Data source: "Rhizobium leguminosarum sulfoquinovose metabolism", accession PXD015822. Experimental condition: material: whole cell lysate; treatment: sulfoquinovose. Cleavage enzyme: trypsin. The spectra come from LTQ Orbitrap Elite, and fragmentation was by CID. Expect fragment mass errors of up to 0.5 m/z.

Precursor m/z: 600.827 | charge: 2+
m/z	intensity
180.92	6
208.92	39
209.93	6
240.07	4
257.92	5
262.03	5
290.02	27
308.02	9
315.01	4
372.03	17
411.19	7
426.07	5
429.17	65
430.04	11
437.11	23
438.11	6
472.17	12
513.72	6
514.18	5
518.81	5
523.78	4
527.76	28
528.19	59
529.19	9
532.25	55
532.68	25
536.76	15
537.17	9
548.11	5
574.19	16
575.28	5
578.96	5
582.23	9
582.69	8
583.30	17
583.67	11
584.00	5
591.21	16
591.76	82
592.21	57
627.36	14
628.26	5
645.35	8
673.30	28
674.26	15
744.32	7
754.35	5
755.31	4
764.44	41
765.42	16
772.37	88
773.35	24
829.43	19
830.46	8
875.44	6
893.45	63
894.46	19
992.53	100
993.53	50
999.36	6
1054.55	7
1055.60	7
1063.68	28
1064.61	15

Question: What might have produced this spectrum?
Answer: HAVEHVVGPQK
Est. probability: 99%

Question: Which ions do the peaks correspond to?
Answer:
180.92	a2
208.92	b2
290.02	b3-H2O
308.02	b3
372.03	y3
411.19	y4-H2O
429.17	y4
430.04	y4 isotope
437.11	b4
438.11	b4 isotope
527.76	b10^2+
528.19	y5
529.19	y5 isotope
532.25	y10^2+
574.19	b5
575.28	b5 isotope
591.76	precursor-H2O^2+
627.36	y6
628.26	y6 isotope
645.35	a6
673.30	b6
674.26	b6 isotope
744.32	a7
754.35	b7-H2O
764.44	y7
765.42	y7 isotope
772.37	b7
773.35	b7 isotope
829.43	b8
830.46	b8 isotope
875.44	y8-H2O
893.45	y8
894.46	y8 isotope
992.53	y9
993.53	y9 isotope
1054.55	b10
1063.68	y10
1064.61	y10 isotope

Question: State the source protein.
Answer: PTS fructose transporter subunit IIA (A4A59_07690, A0A154IRA7, Rhizobium leguminosarum), residues 18 to 28 (other genes whose proteins hold it: 1).